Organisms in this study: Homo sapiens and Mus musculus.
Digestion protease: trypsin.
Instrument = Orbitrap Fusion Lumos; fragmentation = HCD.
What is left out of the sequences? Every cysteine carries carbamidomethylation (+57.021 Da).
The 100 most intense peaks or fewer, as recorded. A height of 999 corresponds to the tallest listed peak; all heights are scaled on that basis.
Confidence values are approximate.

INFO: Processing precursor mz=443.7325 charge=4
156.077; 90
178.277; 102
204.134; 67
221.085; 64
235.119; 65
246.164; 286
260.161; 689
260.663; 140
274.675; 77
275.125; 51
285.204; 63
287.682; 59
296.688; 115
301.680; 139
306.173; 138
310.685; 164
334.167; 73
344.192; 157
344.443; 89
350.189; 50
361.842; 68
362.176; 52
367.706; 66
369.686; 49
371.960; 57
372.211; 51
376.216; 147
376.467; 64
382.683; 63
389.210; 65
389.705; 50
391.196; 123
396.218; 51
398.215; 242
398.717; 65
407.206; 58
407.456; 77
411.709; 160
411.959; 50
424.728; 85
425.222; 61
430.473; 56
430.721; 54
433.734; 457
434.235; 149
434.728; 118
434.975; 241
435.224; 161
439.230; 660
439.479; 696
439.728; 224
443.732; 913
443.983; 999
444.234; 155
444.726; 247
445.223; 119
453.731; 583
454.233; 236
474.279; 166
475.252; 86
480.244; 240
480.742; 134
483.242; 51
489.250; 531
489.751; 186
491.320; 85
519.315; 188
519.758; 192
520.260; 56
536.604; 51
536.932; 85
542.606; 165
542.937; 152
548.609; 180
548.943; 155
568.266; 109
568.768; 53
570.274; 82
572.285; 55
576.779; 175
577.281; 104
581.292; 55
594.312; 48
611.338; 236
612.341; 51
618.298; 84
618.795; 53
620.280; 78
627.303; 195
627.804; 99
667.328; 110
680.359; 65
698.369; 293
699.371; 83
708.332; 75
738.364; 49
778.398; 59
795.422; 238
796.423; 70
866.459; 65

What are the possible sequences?
RKPHTNGDAPSHRNGK
Match confidence: high, 99%

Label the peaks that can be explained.
204.13: y2; 474.28: y4; 611.34: y5; 306.17: y5^2; 698.37: y6; 795.42: y7; 398.22: y7^2; 866.46: y8; 433.73: y8^2; 519.76: y10^2; 576.78: y11^2; 627.30: y12^2; 285.20: b2; 519.32: b4; 260.16: b4^2; 310.69: b5^2; 367.71: b6^2; 396.22: b7^2; 453.73: b8^2; 489.25: b9^2; 581.29: b11^2; 542.61: b15^3; 594.31: y5-NH3; 680.36: y6-H2O; 778.40: y7-NH3; 389.21: y7-H2O^2; 389.71: y7-NH3^2; 424.73: y8-H2O^2; 425.22: y8-NH3^2; 568.27: y11-NH3^2; 618.30: y12-H2O^2; 301.68: b5-H2O^2; 480.24: b9-H2O^2; 572.29: b11-H2O^2; 491.32: a4; 439.23: prec-H2O^4; 439.48: prec-NH3^4; 443.73: prec^4; 235.12: internal-PH; 260.66: b4^2 M+1; 398.72: y7^2 M+1; 434.24: y8^2 M+1; 439.73: prec-NH3^4 M+1; 443.98: prec^4 M+1; 444.23: prec^4 M+2; 454.23: b8^2 M+1; 480.74: b9-H2O^2 M+1; 489.75: b9^2 M+1; 520.26: y10^2 M+1; 542.94: b15^3 M+1; 568.77: y11-NH3^2 M+1; 577.28: y11^2 M+1; 612.34: y5 M+1; 618.80: y12-H2O^2 M+1; 627.80: y12^2 M+1; 699.37: y6 M+1; 796.42: y7 M+1

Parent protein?
TBC1 domain family member 15 (TBC1D15, Q8TC07, Homo sapiens), residues 108 to 123.

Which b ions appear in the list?
b2, b4, b5, b6, b7, b8, b9, b11 and b15.

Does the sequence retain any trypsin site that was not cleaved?
2 altogether: after R1 and R13.